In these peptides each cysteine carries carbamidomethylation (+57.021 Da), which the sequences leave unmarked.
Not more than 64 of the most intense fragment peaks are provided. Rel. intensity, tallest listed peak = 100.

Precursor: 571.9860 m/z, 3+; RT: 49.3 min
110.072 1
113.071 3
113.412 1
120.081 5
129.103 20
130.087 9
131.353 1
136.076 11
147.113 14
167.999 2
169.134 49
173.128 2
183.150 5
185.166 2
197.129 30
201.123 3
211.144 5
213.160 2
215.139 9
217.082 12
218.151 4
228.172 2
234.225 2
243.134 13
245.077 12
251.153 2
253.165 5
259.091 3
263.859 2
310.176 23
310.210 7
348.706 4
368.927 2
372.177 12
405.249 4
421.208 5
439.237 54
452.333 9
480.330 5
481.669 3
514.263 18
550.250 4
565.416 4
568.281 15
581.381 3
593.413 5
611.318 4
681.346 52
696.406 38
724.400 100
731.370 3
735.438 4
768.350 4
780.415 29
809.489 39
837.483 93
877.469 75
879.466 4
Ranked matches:
1. DELRPLIPVLEEYK (99%)
Modified residues: none
Molecular formula: C79H128N18O24
Monoisotopic mass: 1712.9349 Da
Cleavages seen: 9 of 13
Protein match: Noelin (OLFM1, Q99784)
Position in protein: 159-172
Species: Homo sapiens
Order not fixed by the main ion series: D1-E2, L3-R4, L10-E12
Marked peaks:
ion	m/z
b(6)	724.400
b(7)	837.483
y(7)	877.469
y(7)++	439.237
y(5)	681.346
PV-CO internal	169.134
a(7)	809.489
a(6)	696.406
PV internal	197.129
y(6)	780.415
y(2)	310.176
y(1)-H2O	129.103
b(4)	514.263
y(1)	147.113
EL internal	243.134
a(2)	217.082
LEE internal	372.177
b(2)	245.077
immonium Y	136.076
EL-CO internal	215.139
y(1)-NH3	130.087
IPV internal	310.210
LRPL internal	480.330
y(3)-H2O	421.208
PL-CO internal	183.150
PL internal	211.144
y(4)-H2O	550.250
b(5)	611.318
y(12)++	735.438
EE internal	259.091
VL internal	213.160
VL-CO internal	185.166

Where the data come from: The origin of the sample is Homo sapiens. The experiment used HCD for fragmentation.